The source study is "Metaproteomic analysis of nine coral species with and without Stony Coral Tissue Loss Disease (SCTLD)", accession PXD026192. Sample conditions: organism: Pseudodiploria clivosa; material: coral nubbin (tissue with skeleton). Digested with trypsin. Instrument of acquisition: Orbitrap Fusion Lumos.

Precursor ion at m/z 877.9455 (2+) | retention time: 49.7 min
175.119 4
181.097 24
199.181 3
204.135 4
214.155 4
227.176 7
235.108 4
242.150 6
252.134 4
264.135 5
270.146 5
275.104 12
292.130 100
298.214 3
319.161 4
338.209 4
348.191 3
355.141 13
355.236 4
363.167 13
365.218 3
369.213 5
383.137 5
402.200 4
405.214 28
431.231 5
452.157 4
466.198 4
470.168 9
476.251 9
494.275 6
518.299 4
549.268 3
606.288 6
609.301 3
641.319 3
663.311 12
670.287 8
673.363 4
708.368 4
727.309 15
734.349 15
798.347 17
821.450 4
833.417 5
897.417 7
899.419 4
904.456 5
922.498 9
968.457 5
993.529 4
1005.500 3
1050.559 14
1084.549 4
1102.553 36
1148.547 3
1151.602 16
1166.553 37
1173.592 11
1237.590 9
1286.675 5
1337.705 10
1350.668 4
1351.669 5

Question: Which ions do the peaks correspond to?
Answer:
204.135  y2
319.161  y3
466.198  y4
670.287  y6
727.309  y7
798.347  y8
897.417  y9
968.457  y10
1166.553  y12
1237.590  y13
1350.668  y14
292.130  b2
405.214  b3
518.299  b4
402.200  y4-CH4SO
549.268  y5-CH4SO
606.288  y6-CH4SO
663.311  y7-CH4SO
734.349  y8-CH4SO
833.417  y9-CH4SO
904.456  y10-CH4SO
1005.500  y11-CH4SO
1102.553  y12-CH4SO
1148.547  y12-H2O
1173.592  y13-CH4SO
1286.675  y14-CH4SO
275.104  b2-NH3
264.135  a2
199.181  int IL-CO
214.155  int QI-CO
227.176  int IL
242.150  int QI
252.134  int APT-H2O
270.146  int APT
298.214  int ILA
355.236  int QIL
369.213  int PTAV
1351.669  y14 M+1

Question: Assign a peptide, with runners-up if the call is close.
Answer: {"YQILAPTAVAGGFM(+15.99)DGK": "99%"}

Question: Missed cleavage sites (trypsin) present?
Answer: Missed cleavages: none.

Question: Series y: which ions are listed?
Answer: y2, y3, y4, y6, y7, y8, y9, y10, y12, y13 and y14.